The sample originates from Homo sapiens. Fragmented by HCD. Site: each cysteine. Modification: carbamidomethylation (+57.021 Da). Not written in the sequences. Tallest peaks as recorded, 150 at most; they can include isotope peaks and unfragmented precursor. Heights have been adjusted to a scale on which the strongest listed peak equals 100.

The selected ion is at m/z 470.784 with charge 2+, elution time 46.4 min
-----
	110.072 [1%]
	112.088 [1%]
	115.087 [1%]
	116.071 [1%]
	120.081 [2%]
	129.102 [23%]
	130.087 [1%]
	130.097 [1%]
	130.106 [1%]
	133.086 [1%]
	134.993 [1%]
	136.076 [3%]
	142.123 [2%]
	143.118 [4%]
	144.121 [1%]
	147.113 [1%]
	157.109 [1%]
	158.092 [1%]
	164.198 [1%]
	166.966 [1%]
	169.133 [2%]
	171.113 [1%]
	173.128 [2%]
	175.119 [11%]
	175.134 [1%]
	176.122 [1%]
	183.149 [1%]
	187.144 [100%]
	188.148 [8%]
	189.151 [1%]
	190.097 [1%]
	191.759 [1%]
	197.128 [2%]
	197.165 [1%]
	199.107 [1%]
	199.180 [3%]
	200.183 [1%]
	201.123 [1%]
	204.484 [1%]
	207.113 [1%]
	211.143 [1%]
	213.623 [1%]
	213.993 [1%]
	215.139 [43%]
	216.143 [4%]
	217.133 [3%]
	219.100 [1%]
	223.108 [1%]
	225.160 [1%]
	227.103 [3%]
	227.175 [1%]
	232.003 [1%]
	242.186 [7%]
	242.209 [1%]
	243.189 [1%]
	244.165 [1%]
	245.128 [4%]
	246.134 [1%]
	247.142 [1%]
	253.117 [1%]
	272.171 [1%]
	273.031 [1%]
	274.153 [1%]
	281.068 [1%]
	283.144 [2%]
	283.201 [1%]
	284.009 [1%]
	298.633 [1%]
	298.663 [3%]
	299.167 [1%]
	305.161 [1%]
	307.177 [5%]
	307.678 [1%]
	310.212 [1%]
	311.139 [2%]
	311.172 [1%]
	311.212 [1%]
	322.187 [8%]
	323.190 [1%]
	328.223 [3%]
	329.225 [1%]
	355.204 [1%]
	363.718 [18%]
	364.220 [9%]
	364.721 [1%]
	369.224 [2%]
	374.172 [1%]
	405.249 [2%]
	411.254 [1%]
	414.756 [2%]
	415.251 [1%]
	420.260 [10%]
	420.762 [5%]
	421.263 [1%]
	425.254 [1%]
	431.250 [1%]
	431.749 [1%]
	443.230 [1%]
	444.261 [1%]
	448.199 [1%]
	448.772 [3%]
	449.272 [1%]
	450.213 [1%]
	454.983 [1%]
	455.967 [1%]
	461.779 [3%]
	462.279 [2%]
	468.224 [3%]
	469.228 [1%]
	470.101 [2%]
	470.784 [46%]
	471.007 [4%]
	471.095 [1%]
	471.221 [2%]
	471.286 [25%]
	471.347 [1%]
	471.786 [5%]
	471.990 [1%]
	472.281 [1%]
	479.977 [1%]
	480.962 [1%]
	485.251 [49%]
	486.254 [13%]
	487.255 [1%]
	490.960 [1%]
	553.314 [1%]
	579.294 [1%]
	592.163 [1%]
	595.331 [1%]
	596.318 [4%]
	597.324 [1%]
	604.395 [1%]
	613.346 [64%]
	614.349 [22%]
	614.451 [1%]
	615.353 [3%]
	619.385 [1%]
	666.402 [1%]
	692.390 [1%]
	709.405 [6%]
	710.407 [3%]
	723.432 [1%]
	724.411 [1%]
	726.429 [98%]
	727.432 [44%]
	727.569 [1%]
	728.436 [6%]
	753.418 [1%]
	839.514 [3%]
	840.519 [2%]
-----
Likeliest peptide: TLLKYFR (0.99)
Formula: C46H73N11O10
Calculated mass: 939.5542 Da
Share of listed intensity explained: 84%
Bonds covered: 6 of 6
Precursor neutral mass: 939.553 Da
Residues whose order the peaks leave open: none
Ion assignments:
  175.12 y1 +R
  322.19 y2 +F
  485.25 y3 +Y
  613.35 y4 +K
  307.18 y4^2+
  726.43 y5 +L
  363.72 y5^2+
  839.51 y6 +L
  420.26 y6^2+
  215.14 b2 +TL
  328.22 b3 +L
  619.39 b5 +KY
  157.11 y1-18
  158.09 y1-17
  305.16 y2-17
  468.22 y3-17
  595.33 y4-18
  596.32 y4-17
  298.66 y4-17^2+
  709.41 y5-17
  355.20 y5-17^2+
  197.13 b2-18
  310.21 b3-18
  187.14 a2
  461.78 prec-18^2+
  470.78 prec^2+
  199.18 internal-LL-28
  227.18 internal-LL
  242.19 internal-LK
  283.14 internal-YF-28
  311.14 internal-YF
  405.25 internal-LKY
  112.09 Imm-R-17
  120.08 Imm-F
  136.08 Imm-Y
  176.12 y1 13C
  188.15 a2 13C
  189.15 a2 13C2
  200.18 internal-LL-28 13C
  216.14 b2 13C
  243.19 internal-LK 13C
  299.17 y4-17^2+ 13C
  307.68 y4^2+ 13C
  311.21 b3-18 13C
  323.19 y2 13C
  329.23 b3 13C
  364.22 y5^2+ 13C
  364.72 y5^2+ 13C2
  420.76 y6^2+ 13C
  421.26 y6^2+ 13C2
  462.28 prec-18^2+ 13C
  469.23 y3-17 13C
  486.25 y3 13C
  487.26 y3 13C2
  597.32 y4-17 13C
  614.35 y4 13C
  615.35 y4 13C2
  710.41 y5-17 13C
  727.43 y5 13C
  728.44 y5 13C2
  840.52 y6 13C